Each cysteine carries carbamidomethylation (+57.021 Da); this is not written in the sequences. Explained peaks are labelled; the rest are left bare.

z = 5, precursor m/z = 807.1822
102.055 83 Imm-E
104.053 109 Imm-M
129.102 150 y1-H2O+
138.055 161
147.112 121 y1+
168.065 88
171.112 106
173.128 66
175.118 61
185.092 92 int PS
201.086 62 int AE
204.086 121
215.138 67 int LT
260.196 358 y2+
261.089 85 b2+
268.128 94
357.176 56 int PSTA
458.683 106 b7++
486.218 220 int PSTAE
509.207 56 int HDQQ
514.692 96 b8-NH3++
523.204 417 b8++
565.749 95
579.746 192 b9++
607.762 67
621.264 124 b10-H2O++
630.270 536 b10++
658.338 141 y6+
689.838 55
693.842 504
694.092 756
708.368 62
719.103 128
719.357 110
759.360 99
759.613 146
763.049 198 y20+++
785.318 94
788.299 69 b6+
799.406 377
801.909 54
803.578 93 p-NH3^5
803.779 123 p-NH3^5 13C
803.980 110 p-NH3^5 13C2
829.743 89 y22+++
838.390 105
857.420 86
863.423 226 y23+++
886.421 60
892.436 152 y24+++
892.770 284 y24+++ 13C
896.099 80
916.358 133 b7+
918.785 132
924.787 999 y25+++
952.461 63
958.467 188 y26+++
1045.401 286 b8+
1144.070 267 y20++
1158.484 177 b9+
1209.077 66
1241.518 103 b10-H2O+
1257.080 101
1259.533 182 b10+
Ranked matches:
- MEFHDQQELTPSTAEPSDQKEKESEKQSKPGEDLK with an M+1 precursor: good, 90%
Modifications: none
Formula: C169H268N46O66S
Monoisotopic mass: 4029.8749 Da
Matched intensity: 63%
Protein match: Microtubule-associated protein 2 (MAP2, P11137)
Order not fixed by the main ion series: M1-E2, F3-Q6, A14-E15, P16-K29, P30-D33

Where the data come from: Organism(s): Homo sapiens. Sample details: method: strong cation exchange fractionation; extract: strong cation exchange peptide fraction; fraction: SCX fraction 5. The protein sample was treated with trypsin for digestion. The peptide ions were fragmented by HCD.